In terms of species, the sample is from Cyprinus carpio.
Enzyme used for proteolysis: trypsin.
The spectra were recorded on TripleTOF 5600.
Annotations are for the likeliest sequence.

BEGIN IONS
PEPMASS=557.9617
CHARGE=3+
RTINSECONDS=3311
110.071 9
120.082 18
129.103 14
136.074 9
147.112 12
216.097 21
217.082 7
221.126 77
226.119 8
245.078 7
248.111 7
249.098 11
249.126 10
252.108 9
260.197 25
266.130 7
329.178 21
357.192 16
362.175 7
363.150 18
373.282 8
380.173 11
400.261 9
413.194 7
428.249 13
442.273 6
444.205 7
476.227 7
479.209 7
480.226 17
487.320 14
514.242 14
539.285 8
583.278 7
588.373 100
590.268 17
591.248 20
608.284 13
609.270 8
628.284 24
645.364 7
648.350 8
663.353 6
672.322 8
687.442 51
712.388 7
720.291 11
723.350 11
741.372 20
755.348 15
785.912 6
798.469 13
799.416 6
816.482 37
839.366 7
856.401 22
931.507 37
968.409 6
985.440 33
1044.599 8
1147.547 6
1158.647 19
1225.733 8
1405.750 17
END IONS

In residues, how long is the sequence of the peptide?
14 residues long.

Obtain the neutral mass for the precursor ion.
1670.863 Da, calculated as (m/z − 1.00728) × 3.

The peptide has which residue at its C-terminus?
It is lysine (K).

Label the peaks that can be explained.
147.11 is y1, 260.20 is y2, 373.28 is y3, 487.32 is y4, 588.37 is y5, 687.44 is y6, 816.48 is y7, 931.51 is y8, 1044.60 is y9, 1158.65 is y10, 648.35 is y11++, 712.39 is y12++, 785.91 is y13++, 249.13 is b2, 514.24 is b4, 628.28 is b5, 741.37 is b6, 856.40 is b7, 985.44 is b8, 129.10 is y1-H2O, 798.47 is y7-H2O, 1405.75 is y12-H2O, 723.35 is b6-H2O, 839.37 is b7-NH3, 968.41 is b8-NH3, 221.13 is a2, 216.10 is TN internal, 217.08 is DE-CO internal, 245.08 is DE internal, 252.11 is HN internal, 413.19 is FQH internal, 428.25 is VTNI internal, 110.07 is immonium H, 120.08 is immonium F

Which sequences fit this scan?
1. TFQHNLDEVTNIIK: secure, 99%

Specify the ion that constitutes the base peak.
The ion observed at m/z 588.373 is y5. It represents the last 5 residues (TNIIK), charge 1+.